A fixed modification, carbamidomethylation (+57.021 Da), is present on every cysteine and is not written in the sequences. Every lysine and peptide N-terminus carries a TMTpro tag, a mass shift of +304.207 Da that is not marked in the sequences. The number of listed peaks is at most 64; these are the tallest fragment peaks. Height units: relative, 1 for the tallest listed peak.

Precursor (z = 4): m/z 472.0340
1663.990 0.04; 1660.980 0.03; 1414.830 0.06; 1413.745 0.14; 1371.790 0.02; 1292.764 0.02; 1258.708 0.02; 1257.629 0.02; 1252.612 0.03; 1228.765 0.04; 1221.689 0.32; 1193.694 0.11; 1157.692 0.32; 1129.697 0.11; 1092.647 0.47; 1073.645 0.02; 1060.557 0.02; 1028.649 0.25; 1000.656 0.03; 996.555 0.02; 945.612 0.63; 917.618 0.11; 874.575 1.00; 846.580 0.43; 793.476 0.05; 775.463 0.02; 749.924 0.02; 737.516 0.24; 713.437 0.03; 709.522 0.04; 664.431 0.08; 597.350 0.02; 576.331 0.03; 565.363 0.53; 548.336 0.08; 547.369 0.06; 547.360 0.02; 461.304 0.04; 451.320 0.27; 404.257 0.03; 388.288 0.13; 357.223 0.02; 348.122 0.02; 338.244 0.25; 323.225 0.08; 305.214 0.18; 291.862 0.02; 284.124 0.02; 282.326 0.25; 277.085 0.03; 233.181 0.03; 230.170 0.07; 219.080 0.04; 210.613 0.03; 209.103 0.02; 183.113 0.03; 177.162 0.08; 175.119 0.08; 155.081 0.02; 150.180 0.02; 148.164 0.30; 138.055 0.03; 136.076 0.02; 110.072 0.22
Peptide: KHAM[+15.9949]EVNK
Posterior probability: 0.99
Monoisotopic mass: 1884.1073 Da
Mass error: -0.2 ppm
Bonds covered: 7 of 7
Protein match: Nebulette isoform X1 (NEBL, A0A9F2NVJ8)
Residues: 148-155
Neutral mass: 1884.107 Da
Specificity: one end was not made by the enzyme
Residues the ladder does not order: none
Identified fragments: 451.320 is y1, 565.363 is y2, 664.431 is y3, 793.476 is y4, 737.516 is b1, 874.575 is b2, 945.612 is b3, 1092.647 is b4, 1221.689 is b5, 548.336 is y2-NH3, 775.463 is y4-H2O, 1028.649 is b4-CH4SO, 1157.692 is b5-CH4SO, 709.522 is a1, 846.580 is a2, 917.618 is a3, 1193.694 is a5, 209.103 is internal HA, 219.080 is internal AM[+15.9949], 277.085 is internal M[+15.9949]E, 348.122 is internal AM[+15.9949]E, 110.072 is imm H, 305.214 is intact tag

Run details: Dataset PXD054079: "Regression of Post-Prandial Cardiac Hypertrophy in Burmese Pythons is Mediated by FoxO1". The biological material was derived from Python bivittatus. Recorded for this sample: material: heart ventricle tissue; mixed: pooled feeding timepoints (TMT multiplex). Protease: trypsin. Acquisition was done on Q Exactive HF-X. Fragments with a clear isotope pattern were recalculated as singly charged ions.